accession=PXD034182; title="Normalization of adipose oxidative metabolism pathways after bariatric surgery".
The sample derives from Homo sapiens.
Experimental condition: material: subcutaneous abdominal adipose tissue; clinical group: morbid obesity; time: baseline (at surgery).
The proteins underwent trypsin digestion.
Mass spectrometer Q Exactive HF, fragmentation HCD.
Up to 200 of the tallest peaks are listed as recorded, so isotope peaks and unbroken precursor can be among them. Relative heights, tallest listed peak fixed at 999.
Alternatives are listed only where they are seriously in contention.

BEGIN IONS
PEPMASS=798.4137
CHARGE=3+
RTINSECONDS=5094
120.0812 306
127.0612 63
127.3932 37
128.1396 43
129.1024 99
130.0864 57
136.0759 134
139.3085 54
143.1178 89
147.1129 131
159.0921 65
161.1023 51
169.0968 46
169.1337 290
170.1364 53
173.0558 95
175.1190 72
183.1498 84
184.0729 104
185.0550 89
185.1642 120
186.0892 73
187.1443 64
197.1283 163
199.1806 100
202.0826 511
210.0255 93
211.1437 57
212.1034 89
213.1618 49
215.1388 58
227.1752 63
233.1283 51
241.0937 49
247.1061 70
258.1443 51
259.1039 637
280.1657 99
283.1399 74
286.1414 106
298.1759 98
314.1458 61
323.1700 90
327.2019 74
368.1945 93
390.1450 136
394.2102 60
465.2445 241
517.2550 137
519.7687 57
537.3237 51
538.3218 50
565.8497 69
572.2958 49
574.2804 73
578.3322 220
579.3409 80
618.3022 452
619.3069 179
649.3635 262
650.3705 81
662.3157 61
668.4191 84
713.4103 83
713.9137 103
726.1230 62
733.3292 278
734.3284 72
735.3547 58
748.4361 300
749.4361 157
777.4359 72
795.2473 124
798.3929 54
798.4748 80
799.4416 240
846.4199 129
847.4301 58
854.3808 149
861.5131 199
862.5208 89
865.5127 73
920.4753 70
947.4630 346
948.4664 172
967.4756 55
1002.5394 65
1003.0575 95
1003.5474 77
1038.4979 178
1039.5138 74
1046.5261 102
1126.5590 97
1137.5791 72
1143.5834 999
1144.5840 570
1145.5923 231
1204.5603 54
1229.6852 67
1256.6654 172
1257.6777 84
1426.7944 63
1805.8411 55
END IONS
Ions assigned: 175.1190 y_1; 517.2550 y_4; 618.3022 y_5; 733.3292 y_6; 846.4199 y_7; 947.4630 y_8; 1046.5261 y_9; 1143.5834 y_10; 572.2958 y_10^2; 1256.6654 y_11; 202.0826 b_2; 259.1039 b_3; 390.1450 b_4; 854.3808 b_10; 967.4756 b_11; 1038.4979 b_12; 1137.5791 b_13; 1126.5590 y_10-NH3; 184.0729 b_2-H2O; 185.0550 b_2-NH3; 241.0937 b_3-H2O; 169.1337 internal-PV-CO; 183.1498 internal-LP-CO; 185.1642 internal-VL-CO; 187.1443 internal-TL-CO; 197.1283 internal-PV; 211.1437 internal-LP; 213.1618 internal-VL; 215.1388 internal-TL; 280.1657 internal-PVT-H2O; 298.1759 internal-PVT; 323.1700 internal-PPGA; 327.2019 internal-AAAI; 368.1945 internal-PGAAA; 394.2102 internal-PPGAA; 465.2445 internal-PPGAAA; 170.1364 internal-PV-CO+i; 619.3069 y_5+i; 734.3284 y_6+i; 847.4301 y_7+i; 948.4664 y_8+i; 1144.5840 y_10+i; 1145.5923 y_10+2i; 1257.6777 y_11+i
Candidate: NSGMPPGAAAIAVLPVTLDTPMNR
Estimated confidence: confident
Alternatives: none close
Mods: none
Molecular formula: C103H173N29O32S2
Theoretical neutral mass: 2392.2243 Da
Precursor error: -2.1 ppm
Bonds covered: 15 of 23
Species: Homo sapiens
Stretches of unproven order: N1-S2, P5-A10, P21-N23